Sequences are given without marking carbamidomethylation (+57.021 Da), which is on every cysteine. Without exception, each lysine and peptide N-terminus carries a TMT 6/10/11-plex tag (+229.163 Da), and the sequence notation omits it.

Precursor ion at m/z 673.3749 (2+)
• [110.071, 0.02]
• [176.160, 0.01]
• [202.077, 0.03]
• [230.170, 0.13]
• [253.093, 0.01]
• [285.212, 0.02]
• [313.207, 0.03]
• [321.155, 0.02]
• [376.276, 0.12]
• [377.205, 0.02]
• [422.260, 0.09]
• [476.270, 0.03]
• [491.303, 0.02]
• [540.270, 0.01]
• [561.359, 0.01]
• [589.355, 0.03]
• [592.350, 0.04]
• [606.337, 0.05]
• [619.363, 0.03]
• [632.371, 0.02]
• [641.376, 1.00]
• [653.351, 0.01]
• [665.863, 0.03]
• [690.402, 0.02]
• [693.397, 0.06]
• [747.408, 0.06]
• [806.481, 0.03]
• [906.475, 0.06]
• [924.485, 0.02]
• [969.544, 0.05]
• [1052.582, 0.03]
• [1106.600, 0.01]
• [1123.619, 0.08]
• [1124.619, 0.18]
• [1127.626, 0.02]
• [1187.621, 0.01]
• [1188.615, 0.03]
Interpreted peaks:
y1+ +K: 376.276
y2+ +D: 491.303
y3+ +T: 592.350
y4+ +T: 693.397
y5+ +L: 806.481
y6+ +Y: 969.544
b1+ +M[Oxidation]: 377.205
b2+ +Y: 540.270
b3+ +L: 653.351
y6-H2O++: 476.270
b3-CH4SO+: 589.355
b4-CH4SO+: 690.402
b6-CH4SO+: 906.475
parent-CH4SO++: 641.376
intact tag: 230.170
Rank 1: M[Oxidation]YLTTDK
ID confidence: 99%
Other candidates: nothing close
Modified residues: oxidation on M1 | Calculated mass: 1344.7365 Da | Precursor mass error: -0.9 ppm | Bonds covered: 6 of 6 | Protein match: Small ribosomal subunit protein uS15 (rpsO, A0A4U8VU23) | Location: 1-7 | Observed mass: 1344.735 Da

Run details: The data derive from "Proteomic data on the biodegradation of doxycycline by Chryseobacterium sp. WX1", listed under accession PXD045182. The sample derives from Chryseobacterium sp. P567. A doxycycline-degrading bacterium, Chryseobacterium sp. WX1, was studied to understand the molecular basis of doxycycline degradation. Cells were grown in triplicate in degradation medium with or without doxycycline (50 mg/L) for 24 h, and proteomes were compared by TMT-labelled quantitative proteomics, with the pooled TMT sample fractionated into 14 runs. The sample: strain: WX1; material: cells; time: 24 h; medium: doxycycline degradation medium. Cleavage enzyme: trypsin. Which instrument and fragmentation? Orbitrap Exploris 480 and HCD.